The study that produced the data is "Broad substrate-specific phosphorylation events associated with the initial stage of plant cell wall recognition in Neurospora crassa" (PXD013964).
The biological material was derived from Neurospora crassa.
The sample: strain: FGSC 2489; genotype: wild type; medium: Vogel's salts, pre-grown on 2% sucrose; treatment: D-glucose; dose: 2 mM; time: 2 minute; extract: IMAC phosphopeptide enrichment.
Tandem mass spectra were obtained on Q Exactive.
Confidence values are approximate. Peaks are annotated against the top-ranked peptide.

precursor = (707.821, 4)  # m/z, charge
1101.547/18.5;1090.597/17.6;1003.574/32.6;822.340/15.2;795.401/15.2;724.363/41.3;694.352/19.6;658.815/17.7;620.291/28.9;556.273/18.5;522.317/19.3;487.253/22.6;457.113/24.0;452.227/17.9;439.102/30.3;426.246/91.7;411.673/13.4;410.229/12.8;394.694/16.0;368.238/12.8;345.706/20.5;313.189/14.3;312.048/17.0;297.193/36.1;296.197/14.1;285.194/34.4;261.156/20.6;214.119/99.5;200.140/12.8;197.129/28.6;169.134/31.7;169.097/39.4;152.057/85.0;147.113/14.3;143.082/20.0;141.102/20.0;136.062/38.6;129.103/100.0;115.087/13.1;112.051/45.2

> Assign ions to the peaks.
- 147.113: y1
- 261.156: y2
- 487.253: y4
- 822.340: y7
- 411.673: y7²⁺
- 694.352: y13²⁺
- 129.103: y1-H2O
- 556.273: y5-H3PO4
- 724.363: y7-H3PO4
- 795.401: y8-H3PO4
- 1090.597: y11-H3PO4
- 368.238: b3-H3PO4
- 620.291: b5-H3PO4
- 394.694: b7-H3PO4²⁺
- 296.197: PVV internal
- 297.193: PAK internal

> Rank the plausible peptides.
RKT(+79.97)AT(+79.97)PAEEAEPAKPVVAPAS(+79.97)PENK
P(correct): 99%

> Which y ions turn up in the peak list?
y1, y2, y4, y7 and y13.

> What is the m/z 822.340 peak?
The peak at m/z 822.340 is assigned to y7, which represents the last 7 residues (PASPENK), charge 1+.